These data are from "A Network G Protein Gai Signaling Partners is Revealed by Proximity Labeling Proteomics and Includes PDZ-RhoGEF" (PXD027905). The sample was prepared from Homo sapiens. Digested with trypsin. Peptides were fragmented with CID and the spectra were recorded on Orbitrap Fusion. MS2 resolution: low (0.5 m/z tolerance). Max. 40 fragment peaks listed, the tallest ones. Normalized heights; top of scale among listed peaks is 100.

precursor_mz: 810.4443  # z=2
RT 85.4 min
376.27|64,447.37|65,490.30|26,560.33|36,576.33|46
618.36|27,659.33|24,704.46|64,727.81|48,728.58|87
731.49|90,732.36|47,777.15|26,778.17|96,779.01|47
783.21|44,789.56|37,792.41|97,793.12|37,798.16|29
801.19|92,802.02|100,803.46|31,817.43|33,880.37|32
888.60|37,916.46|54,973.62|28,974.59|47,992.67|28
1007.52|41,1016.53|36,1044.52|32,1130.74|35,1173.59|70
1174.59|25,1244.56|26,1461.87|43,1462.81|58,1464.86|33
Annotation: prec-H2O^2 801.19, b8 1173.59, y2 447.37, y4 704.46, y1 376.27, b6 916.46, y3 or a3 576.33, y6 888.60, y7 1016.53, y8 1130.74, y5 817.43, b7 1044.52, b5 803.46, b2 490.30, b9 1244.56, b8 iso1 1174.59
Peptide: (+229.16)-MENQALQEAK(+229.16)
Confidence: 99%
Modifications: a TMT 6/10/11-plex tag on the N-terminus and a TMT 6/10/11-plex tag on K10
Elemental formula: C63[13C]8H120N16[15N]2O22S
Precursor mass error: -0.9 ppm
Intensity explained: 38%
Protein match: Brefeldin A-inhibited guanine nucleotide-exchange protein 1 (ARFGEF1, Q9Y6D6)
Organism: Homo sapiens
Stretches of unproven order: M1-E2